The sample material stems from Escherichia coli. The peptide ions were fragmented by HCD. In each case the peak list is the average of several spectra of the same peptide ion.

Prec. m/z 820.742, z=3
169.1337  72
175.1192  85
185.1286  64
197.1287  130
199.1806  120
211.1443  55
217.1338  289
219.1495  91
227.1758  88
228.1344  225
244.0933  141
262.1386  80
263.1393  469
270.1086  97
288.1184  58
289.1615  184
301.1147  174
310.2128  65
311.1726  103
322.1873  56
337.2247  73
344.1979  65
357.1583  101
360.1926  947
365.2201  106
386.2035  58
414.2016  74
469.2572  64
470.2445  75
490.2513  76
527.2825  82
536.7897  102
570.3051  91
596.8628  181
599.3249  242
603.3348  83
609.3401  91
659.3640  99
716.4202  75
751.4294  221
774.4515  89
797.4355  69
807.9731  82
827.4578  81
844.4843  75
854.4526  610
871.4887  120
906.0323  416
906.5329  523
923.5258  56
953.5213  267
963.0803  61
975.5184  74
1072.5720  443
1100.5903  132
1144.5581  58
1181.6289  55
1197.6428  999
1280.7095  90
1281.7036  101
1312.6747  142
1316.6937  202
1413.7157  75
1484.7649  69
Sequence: DQGLLWDQTSPFPMQLLLDDK
Chance of being right: 99%
Modified residues: none
Intensity explained: 17%
Marked peaks:
169.1337  72 unassigned
175.1192  85 unassigned
185.1286  64 unassigned
197.1287  130 unassigned
199.1806  120 unassigned
211.1443  55 unassigned
217.1338  289 unassigned
219.1495  91 unassigned
227.1758  88 unassigned
228.1344  225 unassigned
244.0933  141 b2
262.1386  80 y2
263.1393  469 unassigned
270.1086  97 unassigned
288.1184  58 unassigned
289.1615  184 unassigned
301.1147  174 b3
310.2128  65 unassigned
311.1726  103 unassigned
322.1873  56 unassigned
337.2247  73 unassigned
344.1979  65 unassigned
357.1583  101 unassigned
360.1926  947 unassigned
365.2201  106 unassigned
386.2035  58 a4
414.2016  74 b4
469.2572  64 unassigned
470.2445  75 unassigned
490.2513  76 y4
527.2825  82 b5
536.7897  102 y9++
570.3051  91 unassigned
596.8628  181 unassigned
599.3249  242 unassigned
603.3348  83 y5
609.3401  91 unassigned
659.3640  99 unassigned
716.4202  75 y6
751.4294  221 unassigned
774.4515  89 unassigned
797.4355  69 unassigned
807.9731  82 unassigned
827.4578  81 y7-NH3
844.4843  75 y7
854.4526  610 unassigned
871.4887  120 unassigned
906.0323  416 unassigned
906.5329  523 unassigned
923.5258  56 unassigned
953.5213  267 unassigned
963.0803  61 unassigned
975.5184  74 y8
1072.5720  443 y9
1100.5903  132 unassigned
1144.5581  58 unassigned
1181.6289  55 unassigned
1197.6428  999 unassigned
1280.7095  90 unassigned
1281.7036  101 unassigned
1312.6747  142 unassigned
1316.6937  202 y11
1413.7157  75 unassigned
1484.7649  69 unassigned